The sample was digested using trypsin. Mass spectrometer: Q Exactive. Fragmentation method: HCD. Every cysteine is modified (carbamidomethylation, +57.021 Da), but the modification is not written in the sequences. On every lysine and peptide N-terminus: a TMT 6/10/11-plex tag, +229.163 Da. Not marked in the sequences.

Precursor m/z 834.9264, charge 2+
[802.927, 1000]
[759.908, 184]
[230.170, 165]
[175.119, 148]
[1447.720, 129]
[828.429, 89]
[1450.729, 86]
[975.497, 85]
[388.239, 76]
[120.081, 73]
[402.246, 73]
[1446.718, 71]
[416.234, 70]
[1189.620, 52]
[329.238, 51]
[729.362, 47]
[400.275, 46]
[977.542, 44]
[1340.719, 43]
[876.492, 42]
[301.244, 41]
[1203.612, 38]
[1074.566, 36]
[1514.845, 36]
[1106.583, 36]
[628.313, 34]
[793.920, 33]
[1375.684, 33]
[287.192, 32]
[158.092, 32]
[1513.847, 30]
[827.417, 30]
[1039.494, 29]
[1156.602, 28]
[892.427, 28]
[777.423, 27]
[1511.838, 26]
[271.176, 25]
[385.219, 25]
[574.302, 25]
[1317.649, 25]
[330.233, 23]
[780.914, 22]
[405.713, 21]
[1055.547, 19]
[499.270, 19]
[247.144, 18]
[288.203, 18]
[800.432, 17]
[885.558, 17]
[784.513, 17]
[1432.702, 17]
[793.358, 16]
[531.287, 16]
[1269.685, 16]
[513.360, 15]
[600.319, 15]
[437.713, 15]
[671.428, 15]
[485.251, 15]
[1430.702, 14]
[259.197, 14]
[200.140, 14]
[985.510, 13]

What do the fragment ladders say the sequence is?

The 2+ precursor at m/z 834.9264 corresponds to a neutral mass of 1667.838 Da.

The y series is read from the C-terminus and starts from water plus a proton (19.018):
y1 175.119: +156.101 = R
y2 288.203: +113.084 = L/I
y3 402.246: +114.043 = N
y4 531.287: +129.041 = E
y6 777.423: +246.136 = a gap that could be F + V
y7 876.492: +99.069 = V
y8 977.542: +101.050 = T
y9 1106.583: +129.041 = E
MH+ exceeds the last y ion by 562.26, corresponding to a gap that could be M(+15.99) + W, after taking off the terminal +229.16

b ions: N-terminus first, starting mass one proton (1.007):
b1 287.192: +286.185 = G with the terminal +229.16
b2 416.234: +129.042 = E
b 793.358: +377.124 = residues not identified by this step
b 892.427: +99.069 = V
b 1039.494: +147.067 = F

Across the two ladders, b 416.234 to the complement of y 1106.583: 147.04 = M(+15.99)
Across the two ladders, b 1039.494 to the complement of y 531.287: 99.07 = V

GEM[Oxidation]ETVFVENLR matches; calculated mass 1667.839 Da. Caveat: nothing in these steps tells L from I.

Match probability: 0.99
Assigned peaks: 120.081 [immonium F]; 158.092 [y1-NH3]; 175.119 [y1]; 230.170 [intact tag]; 259.197 [a1]; 271.176 [y2-NH3]; 287.192 [b1]; 288.203 [y2]; 385.219 [y3-NH3]; 388.239 [a2]; 402.246 [y3]; 416.234 [b2]; 499.270 [b3-CH4SO]; 531.287 [y4]; 628.313 [b4-CH4SO]; 729.362 [b5-CH4SO]; 777.423 [y6]; 793.358 [b5]; 802.927 [p-CH4SO++]; 828.429 [b6-CH4SO]; 876.492 [y7]; 892.427 [b6]; 975.497 [b7-CH4SO]; 977.542 [y8]; 1039.494 [b7]; 1074.566 [b8-CH4SO]; 1106.583 [y9]; 1189.620 [y10-CH4SO]; 1203.612 [b9-CH4SO]; 1317.649 [b10-CH4SO]
Apparently also in the isolation window: VALTGLTVAEYFR [z=2] - 400.275 [b2]; 485.251 [y3]; 513.360 [b3]; 671.428 [b5]; 784.513 [b6]; 885.558 [b7]; 1055.547 [y9]; 1156.602 [y10]; 1269.685 [y11]; 1340.719 [y12]